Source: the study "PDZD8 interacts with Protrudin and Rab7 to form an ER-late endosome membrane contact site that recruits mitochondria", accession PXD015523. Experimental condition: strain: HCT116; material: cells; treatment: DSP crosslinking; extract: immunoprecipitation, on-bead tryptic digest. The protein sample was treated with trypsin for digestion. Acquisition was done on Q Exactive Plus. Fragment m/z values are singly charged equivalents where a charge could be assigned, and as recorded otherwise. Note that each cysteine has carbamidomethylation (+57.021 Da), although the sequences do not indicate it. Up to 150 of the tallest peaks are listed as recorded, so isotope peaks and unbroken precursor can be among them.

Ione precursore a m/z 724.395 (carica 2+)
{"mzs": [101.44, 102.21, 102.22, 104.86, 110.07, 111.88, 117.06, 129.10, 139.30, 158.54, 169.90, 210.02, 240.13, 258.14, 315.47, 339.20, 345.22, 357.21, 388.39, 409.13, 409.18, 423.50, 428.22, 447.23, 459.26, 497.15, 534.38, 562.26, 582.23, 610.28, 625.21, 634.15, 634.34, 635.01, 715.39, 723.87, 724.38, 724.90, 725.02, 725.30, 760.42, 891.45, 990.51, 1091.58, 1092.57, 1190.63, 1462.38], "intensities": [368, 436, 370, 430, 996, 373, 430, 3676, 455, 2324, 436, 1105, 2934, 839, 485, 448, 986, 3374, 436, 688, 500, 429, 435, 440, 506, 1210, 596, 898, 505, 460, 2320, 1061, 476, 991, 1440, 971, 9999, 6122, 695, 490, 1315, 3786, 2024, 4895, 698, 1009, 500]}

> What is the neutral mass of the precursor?
1446.775 Da, found by subtracting 1.00728 from the m/z and multiplying the difference by 2.

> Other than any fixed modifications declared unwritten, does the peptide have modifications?
The answer is no.

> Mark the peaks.
  345.22 y3 +PTK
  459.26 y4 +N
  760.42 y7 +STI
  891.45 y8 +M
  990.51 y9 +V
  1091.58 y10 +T
  1190.63 y11 +V
  258.14 b2 +EK
  357.21 b3 +V
  129.10 y1-18
  240.13 b2-18
  339.20 b3-18
  715.39 precursor-18^2

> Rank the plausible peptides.
EKVTVMSTINPTK
Conf.: 99%

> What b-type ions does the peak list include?
b2 and b3.

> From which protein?
Serine/threonine-protein kinase PRP4 homolog (PRP4K, Q13523), residues 941 to 953.